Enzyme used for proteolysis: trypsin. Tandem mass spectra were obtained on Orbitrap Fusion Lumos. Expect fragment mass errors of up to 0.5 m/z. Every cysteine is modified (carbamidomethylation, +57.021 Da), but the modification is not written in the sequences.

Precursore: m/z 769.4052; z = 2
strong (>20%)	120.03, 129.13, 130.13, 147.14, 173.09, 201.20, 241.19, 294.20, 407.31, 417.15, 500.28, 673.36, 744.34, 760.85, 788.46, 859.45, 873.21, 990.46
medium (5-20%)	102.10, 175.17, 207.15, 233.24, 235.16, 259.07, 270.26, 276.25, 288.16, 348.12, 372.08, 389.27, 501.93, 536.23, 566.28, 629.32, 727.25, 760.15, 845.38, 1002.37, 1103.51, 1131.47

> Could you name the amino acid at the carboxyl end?
Arginine (R).

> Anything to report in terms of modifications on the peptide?
The answer is no.

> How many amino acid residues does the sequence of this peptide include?
13 residues in total.

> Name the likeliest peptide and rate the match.
TVSFIMADEQLKR
Assignment confidence: near certain, 99%

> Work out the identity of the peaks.
120.03 imm. F, 173.09 a2, 175.17 y1, 201.20 b2, 270.26 b3-H2O, 288.16 b3, 407.31 a4, 417.15 b4-H2O, 673.36 y5, 788.46 y6, 859.45 y7, 990.46 y8, 1103.51 y9

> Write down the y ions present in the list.
y1, y5, y6, y7, y8 and y9.

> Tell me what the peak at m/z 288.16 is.
m/z: 288.16 | Ion: b3 | Description: the first 3 residues (TVS), charge 1+

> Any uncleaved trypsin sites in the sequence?
Yes: after K12 (1 in all).

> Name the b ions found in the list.
b2 and b3.